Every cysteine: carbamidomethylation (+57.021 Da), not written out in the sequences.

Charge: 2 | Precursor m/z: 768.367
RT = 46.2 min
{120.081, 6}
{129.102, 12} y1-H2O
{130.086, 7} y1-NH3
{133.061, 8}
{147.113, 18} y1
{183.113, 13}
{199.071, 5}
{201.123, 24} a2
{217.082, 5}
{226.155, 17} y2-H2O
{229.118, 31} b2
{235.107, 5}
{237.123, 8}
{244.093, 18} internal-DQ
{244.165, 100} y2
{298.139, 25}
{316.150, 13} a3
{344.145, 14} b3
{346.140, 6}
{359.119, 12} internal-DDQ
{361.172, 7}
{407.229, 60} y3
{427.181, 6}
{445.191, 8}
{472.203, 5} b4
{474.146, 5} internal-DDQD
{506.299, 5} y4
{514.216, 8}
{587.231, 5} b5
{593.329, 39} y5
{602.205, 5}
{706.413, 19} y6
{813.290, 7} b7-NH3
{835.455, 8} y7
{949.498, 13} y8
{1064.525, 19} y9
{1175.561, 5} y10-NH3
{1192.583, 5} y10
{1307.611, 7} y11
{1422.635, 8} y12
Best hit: LDDQDNEISVYPK (0.99)
PTMs: none; Molecular formula: C66H102N16O26; Monoisotopic mass: 1534.7151 Da; Explained intensity: 81%; Bonds covered: 12 of 12; Source protein: Peptidase S9 prolyl oligopeptidase catalytic domain-containing protein (PLOB_00029391, A0ABN8NVU3); Position in protein: 261-273; Order taken from the database: none

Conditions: In terms of species, the sample is from Porites lobata. Conditions of this sample: material: coral fragment; extract: host S9 post-mitochondrial protein fraction, tryptic digest. Proteolysis was carried out with trypsin. Instrument: Q Exactive, HCD.